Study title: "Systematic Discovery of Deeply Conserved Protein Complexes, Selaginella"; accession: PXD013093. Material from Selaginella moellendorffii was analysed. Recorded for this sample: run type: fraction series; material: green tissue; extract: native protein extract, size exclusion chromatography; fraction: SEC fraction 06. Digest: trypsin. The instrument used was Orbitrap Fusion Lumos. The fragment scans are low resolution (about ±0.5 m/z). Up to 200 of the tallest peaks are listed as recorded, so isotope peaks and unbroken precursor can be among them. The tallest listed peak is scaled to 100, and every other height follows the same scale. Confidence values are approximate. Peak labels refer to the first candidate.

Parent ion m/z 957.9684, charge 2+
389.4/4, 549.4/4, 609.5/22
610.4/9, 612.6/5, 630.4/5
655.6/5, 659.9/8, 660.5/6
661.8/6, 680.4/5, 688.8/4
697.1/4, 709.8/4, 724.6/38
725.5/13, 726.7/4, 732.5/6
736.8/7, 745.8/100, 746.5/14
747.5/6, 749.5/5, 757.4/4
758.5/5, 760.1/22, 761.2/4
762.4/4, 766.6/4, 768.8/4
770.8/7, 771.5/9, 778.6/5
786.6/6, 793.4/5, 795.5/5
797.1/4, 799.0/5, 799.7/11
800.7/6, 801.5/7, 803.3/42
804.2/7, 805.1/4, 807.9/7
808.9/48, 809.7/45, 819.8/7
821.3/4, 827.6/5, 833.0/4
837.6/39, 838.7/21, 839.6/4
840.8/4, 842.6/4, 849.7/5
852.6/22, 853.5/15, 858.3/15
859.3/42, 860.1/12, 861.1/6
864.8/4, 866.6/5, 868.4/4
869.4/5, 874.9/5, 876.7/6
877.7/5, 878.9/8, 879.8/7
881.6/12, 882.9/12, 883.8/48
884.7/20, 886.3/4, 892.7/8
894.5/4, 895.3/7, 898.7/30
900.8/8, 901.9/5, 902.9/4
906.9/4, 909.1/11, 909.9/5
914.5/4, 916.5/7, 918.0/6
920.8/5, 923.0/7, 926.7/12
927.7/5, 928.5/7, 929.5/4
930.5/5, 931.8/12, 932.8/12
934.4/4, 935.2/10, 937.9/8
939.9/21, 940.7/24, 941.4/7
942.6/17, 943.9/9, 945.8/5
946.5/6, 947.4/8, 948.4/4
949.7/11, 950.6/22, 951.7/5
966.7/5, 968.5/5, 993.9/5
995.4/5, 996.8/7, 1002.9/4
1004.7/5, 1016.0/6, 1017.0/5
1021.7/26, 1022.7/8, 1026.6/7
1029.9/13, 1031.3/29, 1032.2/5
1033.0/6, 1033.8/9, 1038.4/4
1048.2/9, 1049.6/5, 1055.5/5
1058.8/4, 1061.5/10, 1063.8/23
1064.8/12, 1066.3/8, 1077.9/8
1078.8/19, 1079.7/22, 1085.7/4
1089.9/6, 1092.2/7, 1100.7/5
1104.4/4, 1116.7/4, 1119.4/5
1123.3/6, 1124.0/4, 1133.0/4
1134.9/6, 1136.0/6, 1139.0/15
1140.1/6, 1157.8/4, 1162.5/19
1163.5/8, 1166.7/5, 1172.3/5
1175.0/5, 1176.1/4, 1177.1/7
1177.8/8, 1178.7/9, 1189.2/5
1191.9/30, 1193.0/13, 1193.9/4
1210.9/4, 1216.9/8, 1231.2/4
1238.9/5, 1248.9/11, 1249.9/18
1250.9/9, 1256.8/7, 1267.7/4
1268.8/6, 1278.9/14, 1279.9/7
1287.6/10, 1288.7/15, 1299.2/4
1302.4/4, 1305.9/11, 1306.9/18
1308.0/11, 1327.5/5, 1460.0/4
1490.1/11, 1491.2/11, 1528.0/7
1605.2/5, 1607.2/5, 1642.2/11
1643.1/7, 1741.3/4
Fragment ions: 389.4 y3+, 609.5 y5+, 724.6 y6+, 837.6 y7+, 950.6 y8+, 1063.8 y9+, 1191.9 y10+, 1248.9 y11+, 1305.9 y12+, 1490.1 y14+, 745.8 y14++, 803.3 y15++, 610.4 b5+, 852.6 b8+, 1078.8 b10+, 1306.9 b12+, 725.5 y6+ isotope, 838.7 y7+ isotope, 951.7 y8+ isotope, 1064.8 y9+ isotope, 1193.0 y10+ isotope, 1308.0 b12+ isotope, 1491.2 y14+ isotope
Candidate peptides:
1) FYDPSGGQILLDGYDVR, 99%
PTMs: none; Monoisotopic mass: 1913.9159 Da; Measured neutral mass: 1913.922 Da